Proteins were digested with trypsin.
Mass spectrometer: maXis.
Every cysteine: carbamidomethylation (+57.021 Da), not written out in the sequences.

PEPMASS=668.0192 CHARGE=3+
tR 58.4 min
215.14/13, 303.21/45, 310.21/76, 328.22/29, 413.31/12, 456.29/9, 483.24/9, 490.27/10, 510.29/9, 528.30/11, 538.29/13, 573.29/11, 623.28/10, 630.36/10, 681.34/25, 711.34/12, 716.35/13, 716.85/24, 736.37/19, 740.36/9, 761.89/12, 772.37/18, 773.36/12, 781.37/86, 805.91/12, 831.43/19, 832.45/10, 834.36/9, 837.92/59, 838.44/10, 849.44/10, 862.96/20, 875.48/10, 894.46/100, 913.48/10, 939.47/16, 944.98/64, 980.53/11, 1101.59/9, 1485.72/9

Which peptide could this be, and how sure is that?
ITLLEAGDHILNM[+15.9949]FDKR
Estimated probability: 0.99
Other candidates: -

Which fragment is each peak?
215.14  b(2)
303.21  y(2)
310.21  b(3)-H2O
328.22  b(3)
681.34  y(11)++
716.85  y(12)++
772.37  y(13)-H2O++
781.37  y(13)++
805.91  y(14)-CH4SO++
837.92  y(14)++
894.46  y(15)++
939.47  y(7)
944.98  y(16)++

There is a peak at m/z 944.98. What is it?
Peak m/z 944.98 -> y(16)++: the last 16 residues (TLLEAGDHILNMFDKR), charge 2+.

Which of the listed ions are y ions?
y2, y7, y11, y12, y13, y14, y15 and y16.

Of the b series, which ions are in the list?
b2 and b3.

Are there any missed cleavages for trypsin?
The enzyme failed to cut after K16, giving a count of 1.